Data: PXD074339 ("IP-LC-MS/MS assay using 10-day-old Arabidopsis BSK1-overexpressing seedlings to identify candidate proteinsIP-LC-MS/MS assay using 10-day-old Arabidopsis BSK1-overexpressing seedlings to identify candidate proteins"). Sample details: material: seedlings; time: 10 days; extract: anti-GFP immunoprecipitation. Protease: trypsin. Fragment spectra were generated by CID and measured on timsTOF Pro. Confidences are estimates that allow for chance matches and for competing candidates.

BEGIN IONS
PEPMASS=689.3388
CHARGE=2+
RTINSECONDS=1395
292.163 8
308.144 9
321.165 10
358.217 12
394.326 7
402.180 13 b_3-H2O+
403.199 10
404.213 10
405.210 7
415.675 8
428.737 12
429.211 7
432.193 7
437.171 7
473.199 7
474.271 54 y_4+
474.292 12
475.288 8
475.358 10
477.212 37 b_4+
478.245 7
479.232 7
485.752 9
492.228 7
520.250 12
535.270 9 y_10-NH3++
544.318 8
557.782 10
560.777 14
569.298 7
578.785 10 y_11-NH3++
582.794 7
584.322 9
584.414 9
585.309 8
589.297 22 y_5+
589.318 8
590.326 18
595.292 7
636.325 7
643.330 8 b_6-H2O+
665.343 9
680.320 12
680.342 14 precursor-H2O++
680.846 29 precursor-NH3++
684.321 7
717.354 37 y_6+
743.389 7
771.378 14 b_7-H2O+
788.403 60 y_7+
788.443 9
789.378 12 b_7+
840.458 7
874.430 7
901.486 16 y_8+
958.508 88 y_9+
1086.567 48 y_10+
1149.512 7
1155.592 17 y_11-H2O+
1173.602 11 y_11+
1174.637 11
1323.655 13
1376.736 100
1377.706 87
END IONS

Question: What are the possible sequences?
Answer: [+57.0215]-FSQGLAQDPTTR (highly likely)

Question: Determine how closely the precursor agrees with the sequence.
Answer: Referenced to the computed m/z of 689.3415, the error is -3.9 ppm.

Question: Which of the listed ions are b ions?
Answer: b4 and b7.